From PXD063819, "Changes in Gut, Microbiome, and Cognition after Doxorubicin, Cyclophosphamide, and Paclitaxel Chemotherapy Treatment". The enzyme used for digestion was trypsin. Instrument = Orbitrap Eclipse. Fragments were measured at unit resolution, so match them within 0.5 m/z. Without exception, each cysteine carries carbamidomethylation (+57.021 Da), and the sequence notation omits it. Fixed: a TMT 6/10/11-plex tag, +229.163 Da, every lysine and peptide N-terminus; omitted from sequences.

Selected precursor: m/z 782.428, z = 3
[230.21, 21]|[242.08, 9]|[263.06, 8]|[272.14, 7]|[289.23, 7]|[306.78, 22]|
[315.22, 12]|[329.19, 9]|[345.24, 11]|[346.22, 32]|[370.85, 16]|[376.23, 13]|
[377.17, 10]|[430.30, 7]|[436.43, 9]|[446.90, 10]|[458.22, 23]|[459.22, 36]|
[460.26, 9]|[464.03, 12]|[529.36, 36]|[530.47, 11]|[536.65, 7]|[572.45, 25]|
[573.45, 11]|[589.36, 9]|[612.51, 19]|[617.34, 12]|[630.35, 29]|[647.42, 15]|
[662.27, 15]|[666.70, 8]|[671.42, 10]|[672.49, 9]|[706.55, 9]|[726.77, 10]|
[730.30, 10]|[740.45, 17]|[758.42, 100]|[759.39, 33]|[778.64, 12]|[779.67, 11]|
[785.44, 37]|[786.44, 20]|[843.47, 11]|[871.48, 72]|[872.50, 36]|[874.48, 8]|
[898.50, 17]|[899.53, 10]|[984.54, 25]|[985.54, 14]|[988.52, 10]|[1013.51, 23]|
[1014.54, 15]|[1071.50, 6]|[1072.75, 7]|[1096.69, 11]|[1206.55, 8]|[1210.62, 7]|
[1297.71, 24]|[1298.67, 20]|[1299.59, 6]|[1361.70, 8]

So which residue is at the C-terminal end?
R (arginine).

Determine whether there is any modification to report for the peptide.
Yes, it is modified: oxidation on M10.

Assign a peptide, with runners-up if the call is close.
DIATQLISNM(+15.99)DINVILGGGR
Certainty: confident, 99%

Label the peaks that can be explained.
289.23 -> y3+ | 346.22 -> y4+ | 459.22 -> y5+ | 671.42 -> y7+ | 785.44 -> y8+ | 898.50 -> y9+ | 1013.51 -> y10+ | 1361.70 -> y13+ | 345.24 -> b1+ | 458.22 -> b2+ | 529.36 -> b3+ | 630.35 -> b4+ | 758.42 -> b5+ | 871.48 -> b6+ | 436.43 -> b6++ | 984.54 -> b7+ | 1071.50 -> b8+ | 666.70 -> b10++ | 272.14 -> y3-NH3+ | 740.45 -> b5-H2O+ | 430.30 -> a2+ | 843.47 -> a6+ | 572.45 -> y6+ or y11-NH3++ | 460.26 -> y5+ M+1 | 530.47 -> b3+ M+1 | 759.39 -> b5+ M+1 | 786.44 -> y8+ M+1 | 872.50 -> b6+ M+1 | 899.53 -> y9+ M+1 | 985.54 -> b7+ M+1 | 1014.54 -> y10+ M+1